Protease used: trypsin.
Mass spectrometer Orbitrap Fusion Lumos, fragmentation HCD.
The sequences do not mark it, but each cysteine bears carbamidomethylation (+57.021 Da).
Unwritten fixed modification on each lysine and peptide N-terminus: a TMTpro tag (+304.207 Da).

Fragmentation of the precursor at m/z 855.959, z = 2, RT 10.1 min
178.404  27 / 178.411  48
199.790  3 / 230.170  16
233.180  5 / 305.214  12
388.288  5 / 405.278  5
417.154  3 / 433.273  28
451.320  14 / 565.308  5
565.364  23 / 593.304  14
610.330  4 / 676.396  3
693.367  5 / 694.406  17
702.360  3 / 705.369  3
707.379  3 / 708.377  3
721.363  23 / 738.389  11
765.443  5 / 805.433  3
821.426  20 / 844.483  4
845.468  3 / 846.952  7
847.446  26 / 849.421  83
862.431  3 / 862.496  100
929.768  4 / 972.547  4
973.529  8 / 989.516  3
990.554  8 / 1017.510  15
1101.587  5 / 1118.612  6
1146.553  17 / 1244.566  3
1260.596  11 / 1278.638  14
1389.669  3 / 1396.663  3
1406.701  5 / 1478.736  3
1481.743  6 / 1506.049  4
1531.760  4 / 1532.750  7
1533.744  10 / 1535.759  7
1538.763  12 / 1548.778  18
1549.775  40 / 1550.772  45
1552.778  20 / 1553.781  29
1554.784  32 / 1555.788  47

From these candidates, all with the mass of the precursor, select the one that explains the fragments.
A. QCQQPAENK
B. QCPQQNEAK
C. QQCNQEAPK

A = QCQQPAENK. Per candidate, the matched b and y ions number 15 for A, 7 for B and 6 for C.

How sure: 0.99
Marked peaks: 305.214 (intact tag); 405.278 (a1); 417.154 (int(CQQ)); 433.273 (b1); 451.320 (y1); 565.308 (a2); 565.364 (y2); 593.304 (b2); 676.396 (y3-H2O); 693.367 (a3); 694.406 (y3); 721.363 (b3); 765.443 (y4); 821.426 (a4); 844.483 (y5-H2O); 845.468 (y5-NH3); 846.952 (parent-H2O^2); 847.446 (parent-NH3^2); 849.421 (b4); 862.496 (y5); 972.547 (y6-H2O); 973.529 (y6-NH3); 989.516 (a6); 990.554 (y6); 1017.510 (b6); 1101.587 (y7-NH3); 1118.612 (y7); 1146.553 (b7); 1260.596 (b8); 1278.638 (y8)